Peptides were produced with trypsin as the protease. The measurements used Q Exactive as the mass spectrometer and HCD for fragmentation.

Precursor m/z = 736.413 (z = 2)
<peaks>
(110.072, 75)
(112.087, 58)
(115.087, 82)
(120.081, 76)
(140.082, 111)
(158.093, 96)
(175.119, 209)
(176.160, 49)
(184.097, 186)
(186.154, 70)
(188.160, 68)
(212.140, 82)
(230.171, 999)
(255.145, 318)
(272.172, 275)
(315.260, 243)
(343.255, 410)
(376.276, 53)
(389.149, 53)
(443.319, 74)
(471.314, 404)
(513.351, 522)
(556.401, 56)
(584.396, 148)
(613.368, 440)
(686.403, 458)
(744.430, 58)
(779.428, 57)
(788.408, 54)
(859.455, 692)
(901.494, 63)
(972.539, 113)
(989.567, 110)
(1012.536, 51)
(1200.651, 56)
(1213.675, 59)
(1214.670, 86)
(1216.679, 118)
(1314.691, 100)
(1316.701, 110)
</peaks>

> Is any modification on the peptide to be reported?
Yes. Modification entry: a TMT 6/10/11-plex tag on the N-terminus, carbamidomethylation on C4 and succinylation on K7.

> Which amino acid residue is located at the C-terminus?
Arginine, R.

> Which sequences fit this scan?
[+229.1629]-LQIC[+57.0215]DIK[+100.0160]PR, probable, 90%

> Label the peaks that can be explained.
112.087,imm(R-NH3)
158.093,y1-NH3
175.119,y1
230.171,tag ion
255.145,y2-NH3
272.172,y2
315.260,a1
343.255,b1
389.149,int IC[+57.0215]D
443.319,a2
471.314,b2
556.401,a3
584.396,b3
613.368,y4
744.430,b4
859.455,b5
972.539,b6
1200.651,b7

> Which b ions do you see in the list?
b1, b2, b3, b4, b5, b6 and b7.